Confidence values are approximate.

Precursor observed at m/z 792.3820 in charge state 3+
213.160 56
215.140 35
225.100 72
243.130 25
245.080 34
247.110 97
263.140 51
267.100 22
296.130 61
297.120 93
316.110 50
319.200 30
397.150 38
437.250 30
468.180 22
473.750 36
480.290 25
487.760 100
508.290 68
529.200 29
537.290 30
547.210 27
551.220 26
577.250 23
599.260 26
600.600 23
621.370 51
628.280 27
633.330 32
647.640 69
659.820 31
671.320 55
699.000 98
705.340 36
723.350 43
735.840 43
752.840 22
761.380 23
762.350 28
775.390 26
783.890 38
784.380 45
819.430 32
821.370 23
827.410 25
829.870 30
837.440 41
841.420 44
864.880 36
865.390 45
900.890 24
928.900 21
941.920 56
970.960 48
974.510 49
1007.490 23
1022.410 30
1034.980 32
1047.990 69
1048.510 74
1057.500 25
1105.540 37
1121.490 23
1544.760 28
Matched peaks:
213.160 b2
263.140 y2
437.250 b4
480.290 a5
487.760 b9^2
508.290 b5
537.290 b10^2
621.370 b6
723.350 b14^2
819.430 b8-H2O
837.440 b8
841.420 b16^2
970.960 b19^2
974.510 b9
1047.990 b21-H2O^2
1544.760 b15
Top hit: VISHAISEHVEDAGVHSGDATLM (firm, 99%)
Chemical formula: C100H159N29O36S; Monoisotopic mass: 2374.1223 Da; Bond coverage: 12 of 22; Observed mass: 2374.124 Da; Cleavage: one end was not made by the enzyme; Order taken from the database: V1-I2, S3-H4, S7-E8, E11-G14, S17-D19, A20-T21, L22-M23

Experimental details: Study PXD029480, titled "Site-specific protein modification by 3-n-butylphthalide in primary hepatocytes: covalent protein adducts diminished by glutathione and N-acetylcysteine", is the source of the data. The sample comes from Rattus norvegicus. For digestion, trypsin was used. The measurements were made on Q Exactive HF-X.